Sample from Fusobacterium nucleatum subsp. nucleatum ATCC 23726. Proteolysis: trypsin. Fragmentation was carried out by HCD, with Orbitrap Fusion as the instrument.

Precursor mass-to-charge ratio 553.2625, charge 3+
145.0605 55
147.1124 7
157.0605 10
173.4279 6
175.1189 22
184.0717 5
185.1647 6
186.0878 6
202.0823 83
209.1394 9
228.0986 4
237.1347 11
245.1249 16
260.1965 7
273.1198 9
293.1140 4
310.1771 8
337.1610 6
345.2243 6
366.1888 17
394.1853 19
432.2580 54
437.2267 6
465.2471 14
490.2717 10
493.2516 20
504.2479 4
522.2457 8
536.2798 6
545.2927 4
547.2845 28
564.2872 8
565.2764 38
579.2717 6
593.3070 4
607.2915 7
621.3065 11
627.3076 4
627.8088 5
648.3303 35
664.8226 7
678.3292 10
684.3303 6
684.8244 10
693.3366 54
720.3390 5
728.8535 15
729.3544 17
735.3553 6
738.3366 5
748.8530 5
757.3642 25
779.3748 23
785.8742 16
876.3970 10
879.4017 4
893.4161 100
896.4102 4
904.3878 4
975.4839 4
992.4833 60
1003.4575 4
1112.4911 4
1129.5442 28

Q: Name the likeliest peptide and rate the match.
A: {"ASGAGGQHVNMTDSAVR": "95%"}

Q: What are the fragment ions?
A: 145.06 [int(SG)], 175.12 [y1], 186.09 [int(GQ)], 209.14 [int(HV-CO)], 237.13 [int(HV)], 273.12 [int(SGAG)], 345.22 [y3], 432.26 [y4], 547.28 [y5], 565.28 [y10^2], 648.33 [y6], 779.37 [y7], 876.40 [y8-NH3], 879.40 [b10], 893.42 [y8], 992.48 [y9], 1129.54 [y10]

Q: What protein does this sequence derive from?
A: Peptide chain release factor 2 (prfB, D5RCA2), residues 186 to 202.

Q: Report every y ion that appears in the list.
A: y1, y3, y4, y5, y6, y7, y8, y9 and y10.

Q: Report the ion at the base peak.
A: m/z 893.4161 is identified as y8, representing the last 8 residues (NMTDSAVR), charge 1+.

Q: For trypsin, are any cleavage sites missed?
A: None present.